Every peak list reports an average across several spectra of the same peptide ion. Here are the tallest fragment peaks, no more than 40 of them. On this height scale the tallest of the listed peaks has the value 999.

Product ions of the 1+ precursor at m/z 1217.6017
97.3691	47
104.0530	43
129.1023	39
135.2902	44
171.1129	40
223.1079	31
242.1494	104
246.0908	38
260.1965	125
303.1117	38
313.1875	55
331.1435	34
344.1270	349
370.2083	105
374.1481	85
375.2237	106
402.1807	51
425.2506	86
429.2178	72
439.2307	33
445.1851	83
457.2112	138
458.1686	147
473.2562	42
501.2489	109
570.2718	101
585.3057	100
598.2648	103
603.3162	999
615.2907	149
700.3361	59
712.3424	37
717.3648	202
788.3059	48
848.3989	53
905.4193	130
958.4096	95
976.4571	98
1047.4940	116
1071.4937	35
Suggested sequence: AVAAGMNPMDLK
Probability correct: 0.99
PTMs: none
Chemical formula: C51H88N14O16S2
Calculated mass: 1216.5944 Da
Protein match: Chaperonin GroEL (groEL, P0A6F5)
Position in protein: 106-117
Stretches of unproven order: A1-V2
Ion assignments: 104.0530 -> imm. M | 129.1023 -> y1-H2O | 171.1129 -> b2 | 242.1494 -> b3 | 246.0908 -> internal MN | 260.1965 -> y2 | 303.1117 -> internal GMN | 313.1875 -> b4 | 331.1435 -> internal AAGM | 344.1270 -> internal PMD | 370.2083 -> b5 | 374.1481 -> internal AGMN | 375.2237 -> y3 | 457.2112 -> internal PMDL | 458.1686 -> internal NPMD | 473.2562 -> a6 | 501.2489 -> b6 | 598.2648 -> b7-NH3 | 603.3162 -> y5 | 615.2907 -> b7 | 700.3361 -> y6-NH3 | 712.3424 -> b8 | 717.3648 -> y6 | 848.3989 -> y7 | 905.4193 -> y8 | 958.4096 -> b10 | 976.4571 -> y9 | 1047.4940 -> y10 | 1071.4937 -> b11

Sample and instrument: Sample organism: Escherichia coli. Peptide fragmentation: HCD.